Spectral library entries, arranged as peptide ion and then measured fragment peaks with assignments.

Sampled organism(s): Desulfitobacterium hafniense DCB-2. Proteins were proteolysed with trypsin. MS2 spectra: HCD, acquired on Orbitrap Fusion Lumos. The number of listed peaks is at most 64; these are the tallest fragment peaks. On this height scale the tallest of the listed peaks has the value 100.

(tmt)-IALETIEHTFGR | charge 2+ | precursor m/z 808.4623
mass=110.072, height=24 (H immonium)
mass=158.094, height=5 (y1-NH3)
mass=173.151, height=6
mass=175.120, height=16 (y1)
mass=178.253, height=18
mass=186.155, height=5
mass=188.161, height=6
mass=221.105, height=7 (int. HT-H2O)
mass=230.172, height=100 (whole tag)
mass=230.179, height=6
mass=232.142, height=6 (y2)
mass=239.116, height=11 (int. HT)
mass=267.111, height=8 (int. EH)
mass=315.262, height=37 (a1)
mass=343.258, height=45 (b1)
mass=350.149, height=5 (int. EHT-H2O)
mass=362.185, height=4 (y3-NH3)
mass=368.160, height=4 (int. EHT)
mass=379.212, height=8 (y3)
mass=386.300, height=7 (a2)
mass=414.295, height=43 (b2)
mass=463.234, height=4 (y4-NH3)
mass=480.261, height=8 (y4)
mass=499.385, height=5 (a3)
mass=527.381, height=20 (b3)
mass=557.289, height=4
mass=568.834, height=11 (b8++)
mass=582.285, height=5
mass=596.355, height=5
mass=600.294, height=8 (y5-NH3)
mass=610.353, height=14 (b9-H2O++)
mass=617.321, height=46 (y5)
mass=619.358, height=4 (b9++)
mass=656.424, height=29 (b4)
mass=713.445, height=5
mass=729.478, height=4 (a5)
mass=739.462, height=10 (b5-H2O)
mass=746.364, height=9 (y6)
mass=757.472, height=32 (b5)
mass=778.445, height=5
mass=786.447, height=7
mass=799.456, height=12 (parent-H2O++)
mass=799.947, height=6 (parent-NH3++)
mass=842.560, height=4 (a6)
mass=852.547, height=8 (b6-H2O)
mass=859.449, height=7 (y7)
mass=870.558, height=18 (b6)
mass=916.471, height=4
mass=960.498, height=27 (y8)
mass=971.608, height=5 (a7)
mass=999.600, height=57 (b7)
mass=1071.528, height=5 (y9-H2O)
mass=1089.541, height=23 (y9)
mass=1136.661, height=4 (b8)
mass=1202.627, height=27 (y10)
mass=1229.639, height=6
mass=1255.657, height=6 (y11-H2O)
mass=1273.663, height=74 (y11)
mass=1386.748, height=20
mass=1413.763, height=7
mass=1440.765, height=9
mass=1443.771, height=9
mass=1457.786, height=43
mass=1460.796, height=35
Confidence in the match: almost certain, 99%

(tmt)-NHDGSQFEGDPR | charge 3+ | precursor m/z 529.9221
mass=101.072, height=3 (Q immonium)
mass=110.072, height=3 (H immonium)
mass=120.082, height=8 (F immonium)
mass=140.083, height=2
mass=158.094, height=2 (y1-NH3)
mass=175.120, height=21 (y1)
mass=178.253, height=1
mass=227.144, height=7
mass=230.172, height=2 (whole tag)
mass=231.115, height=3
mass=241.142, height=5 (b2++)
mass=249.125, height=3 (int. FE-CO)
mass=254.163, height=3 (y2-H2O)
mass=255.147, height=8 (y2-NH3)
mass=262.663, height=4
mass=272.174, height=100 (y2)
mass=277.120, height=2 (int. FE)
mass=284.090, height=1
mass=290.143, height=1 (b3-NH3++)
mass=298.656, height=13 (b3++)
mass=316.221, height=2 (a1)
mass=318.654, height=2 (b4-NH3++)
mass=327.167, height=14 (b4++)
mass=344.216, height=9 (b1)
mass=347.681, height=2
mass=352.673, height=1
mass=356.686, height=4
mass=361.678, height=9 (b5-H2O++)
mass=370.191, height=4
mass=370.684, height=5 (b5++)
mass=379.197, height=7
mass=411.710, height=3
mass=420.716, height=4
mass=425.708, height=9 (b6-H2O++)
mass=434.713, height=8 (b6++)
mass=444.224, height=1 (y4)
mass=453.281, height=4 (a2)
mass=476.732, height=2
mass=481.277, height=7 (b2)
mass=485.737, height=4
mass=494.250, height=1
mass=494.752, height=1
mass=573.268, height=2 (y5)
mass=596.304, height=9 (b3)
mass=653.326, height=5 (b4)
mass=712.363, height=4 (a5)
mass=720.336, height=3 (y6)
mass=722.348, height=6 (b5-H2O)
mass=740.358, height=7 (b5)
mass=757.385, height=2
mass=840.423, height=2 (a6)
mass=850.408, height=2 (b6-H2O)
mass=868.418, height=5 (b6)
Confidence in the match: almost certain, 99%

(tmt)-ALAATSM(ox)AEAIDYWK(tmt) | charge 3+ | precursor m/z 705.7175
mass=136.077, height=15 (Y immonium)
mass=153.067, height=21
mass=157.135, height=10
mass=159.093, height=13 (W immonium)
mass=173.094, height=6 (int. AT)
mass=201.089, height=21 (int. AE)
mass=217.066, height=11 (int. SM(ox)-H2O)
mass=219.082, height=10 (int. M(ox)A)
mass=229.120, height=6 (int. ID)
mass=230.172, height=46 (whole tag)
mass=235.077, height=9 (int. SM(ox))
mass=251.105, height=8
mass=272.127, height=12 (int. AEA)
mass=273.215, height=6 (a1)
mass=300.158, height=7 (int. AID)
mass=301.210, height=18 (b1)
mass=320.208, height=6
mass=329.213, height=7
mass=348.126, height=8 (int. M(ox)AE)
mass=354.719, height=67
mass=355.199, height=6
mass=363.724, height=24
mass=376.279, height=100 (y1)
mass=386.300, height=6 (a2)
mass=396.238, height=6
mass=414.295, height=29 (b2)
mass=415.229, height=6
mass=419.721, height=12
mass=428.237, height=21
mass=437.243, height=39
mass=446.249, height=6
mass=472.762, height=6
mass=481.767, height=7
mass=485.333, height=71 (b3)
mass=500.292, height=8
mass=514.290, height=18
mass=529.324, height=6
mass=548.279, height=6
mass=549.808, height=7
mass=556.371, height=83 (b4)
mass=562.360, height=93 (y2)
mass=613.393, height=7
mass=629.424, height=7 (a5)
mass=639.409, height=20 (b5-H2O)
mass=657.383, height=6
mass=657.419, height=70 (b5)
mass=708.430, height=11
mass=716.456, height=6 (a6)
mass=725.425, height=63 (y3)
mass=726.438, height=82 (b6-H2O)
mass=744.452, height=49 (b6)
mass=786.427, height=17
mass=809.479, height=8
mass=827.490, height=10 (b7-CH4SO)
mass=840.453, height=77 (y4)
mass=873.478, height=10 (b7-H2O)
mass=891.488, height=22 (b7)
mass=898.527, height=7 (b8-CH4SO)
mass=953.538, height=22 (y5)
mass=962.526, height=9 (b8)
mass=1024.575, height=14 (y6)
mass=1027.571, height=10 (b9-CH4SO)
mass=1091.569, height=9 (b9)
mass=1162.607, height=7 (b10)
Confidence in the match: almost certain, 99%

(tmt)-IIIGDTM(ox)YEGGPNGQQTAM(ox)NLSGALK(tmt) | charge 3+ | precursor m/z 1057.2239
mass=136.077, height=20 (Y immonium)
mass=167.083, height=6
mass=176.161, height=6
mass=178.248, height=11
mass=178.255, height=40
mass=198.089, height=6
mass=212.104, height=22 (int. PN)
mass=213.089, height=6
mass=230.115, height=6 (int. QT)
mass=230.172, height=67 (whole tag)
mass=256.095, height=5
mass=262.087, height=10 (int. M(ox)N)
mass=269.126, height=43 (int. GPN)
mass=281.126, height=6
mass=286.153, height=8
mass=315.262, height=21 (a1)
mass=326.148, height=13 (int. GGPN)
mass=342.253, height=6
mass=343.257, height=52 (b1)
mass=366.144, height=8
mass=375.173, height=6 (int. M(ox)NL)
mass=376.279, height=74 (y1)
mass=380.159, height=25
mass=383.170, height=9
mass=397.186, height=14 (int. PNGQ)
mass=428.347, height=8 (a2)
mass=437.181, height=13
mass=454.207, height=6
mass=456.342, height=66 (b2)
mass=489.364, height=52 (y2)
mass=494.203, height=10
mass=541.431, height=12 (a3)
mass=560.401, height=14 (y3)
mass=569.427, height=54 (b3)
mass=617.423, height=62 (y4)
mass=626.450, height=17 (b4)
mass=686.446, height=6 (y5-H2O)
mass=704.456, height=100 (y5)
mass=741.476, height=81 (b5)
mass=798.496, height=6
mass=817.540, height=29 (y6)
mass=824.514, height=12 (b6-H2O)
mass=842.524, height=36 (b6)
mass=907.552, height=5
mass=925.562, height=30 (b7-CH4SO)
mass=931.584, height=33 (y7)
mass=987.597, height=6
mass=989.560, height=33 (b7)
mass=1014.621, height=30 (y8-CH4SO)
mass=1060.634, height=11
mass=1078.624, height=6 (y8)
mass=1085.659, height=25 (y9-CH4SO)
mass=1088.626, height=17 (b8-CH4SO)
mass=1152.627, height=12 (b8)
mass=1186.706, height=21 (y10-CH4SO)
mass=1189.681, height=6
mass=1217.667, height=24 (b9-CH4SO)
mass=1274.688, height=13 (b10-CH4SO)
mass=1281.666, height=24 (b9)
mass=1297.744, height=6
mass=1298.750, height=6
mass=1331.712, height=18 (b11-CH4SO)
mass=1338.687, height=12 (b10)
mass=1395.708, height=13 (b11)
Confidence in the match: almost certain, 99%